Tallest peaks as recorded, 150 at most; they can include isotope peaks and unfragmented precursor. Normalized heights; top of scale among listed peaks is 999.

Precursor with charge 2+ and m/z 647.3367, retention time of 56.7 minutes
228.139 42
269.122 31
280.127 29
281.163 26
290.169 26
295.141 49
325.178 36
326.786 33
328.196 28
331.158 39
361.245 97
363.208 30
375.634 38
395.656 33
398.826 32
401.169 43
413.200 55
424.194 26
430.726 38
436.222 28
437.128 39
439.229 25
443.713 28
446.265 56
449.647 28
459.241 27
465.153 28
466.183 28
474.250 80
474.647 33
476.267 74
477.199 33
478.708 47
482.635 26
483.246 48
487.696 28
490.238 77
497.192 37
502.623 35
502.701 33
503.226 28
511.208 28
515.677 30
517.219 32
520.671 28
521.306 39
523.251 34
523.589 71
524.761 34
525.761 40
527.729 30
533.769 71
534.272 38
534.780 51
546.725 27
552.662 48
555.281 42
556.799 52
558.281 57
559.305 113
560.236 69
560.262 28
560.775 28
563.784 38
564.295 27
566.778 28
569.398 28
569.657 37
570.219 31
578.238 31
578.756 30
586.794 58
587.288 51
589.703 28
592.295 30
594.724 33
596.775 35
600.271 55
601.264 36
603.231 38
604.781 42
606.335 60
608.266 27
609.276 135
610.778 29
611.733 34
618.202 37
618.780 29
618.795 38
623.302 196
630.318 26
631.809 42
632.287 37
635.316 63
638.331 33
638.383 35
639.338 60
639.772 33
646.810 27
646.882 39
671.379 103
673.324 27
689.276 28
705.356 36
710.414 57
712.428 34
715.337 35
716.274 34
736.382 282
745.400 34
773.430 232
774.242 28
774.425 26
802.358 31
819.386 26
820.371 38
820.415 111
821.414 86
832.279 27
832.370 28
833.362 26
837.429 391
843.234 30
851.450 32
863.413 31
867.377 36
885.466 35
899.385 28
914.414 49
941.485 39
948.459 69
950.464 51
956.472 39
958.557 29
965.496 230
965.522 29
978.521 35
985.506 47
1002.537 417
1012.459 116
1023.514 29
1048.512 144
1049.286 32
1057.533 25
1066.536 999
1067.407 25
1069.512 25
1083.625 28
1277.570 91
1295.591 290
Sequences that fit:
- NITQTLM[+15.9949]DTLK, high, 99%
Elemental formula: C54H96N14O20S
Calculated mass: 1292.6646 Da
Precursor error: -4.4 ppm
Protein: RAB3 GTPase activating non-catalytic protein subunit 2 (RAB3GAP2, A0AAA9T768)
Protein positions: 614-624
Taxon: Bos taurus
Observed mass: 1292.659 Da
Residues whose order the peaks leave open: N1-I2, T9-K11
Assigned peaks: 331.158 is int. TQT, 361.245 is y3+, 439.229 is b4-H2O+, 459.241 is y4-NH3+, 474.250 is y8-H2O++, 476.267 is y4+, 477.199 is int. TLM[+15.9949]D, 483.246 is y8++, 524.761 is y9-H2O++, 533.769 is y9++, 534.272 is y9++ 13C, 558.281 is b5+, 559.305 is y5-CH4SO+, 623.302 is y5+, 638.331 is parent-H2O++, 671.379 is b6+, 736.382 is y6+, 773.430 is y7-CH4SO+, 820.415 is y7-NH3+, 821.414 is y7-NH3+ 13C, 837.429 is y7+, 948.459 is y8-NH3+, 965.496 is y8+, 1002.537 is y9-CH4SO+, 1048.512 is y9-H2O+, 1066.536 is y9+

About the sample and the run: The sample was taken from Bos taurus. Sample details: material: pool of 4 embryos; time: 4-6 cell stage. The enzyme used for digestion was trypsin. Recorded on timsTOF.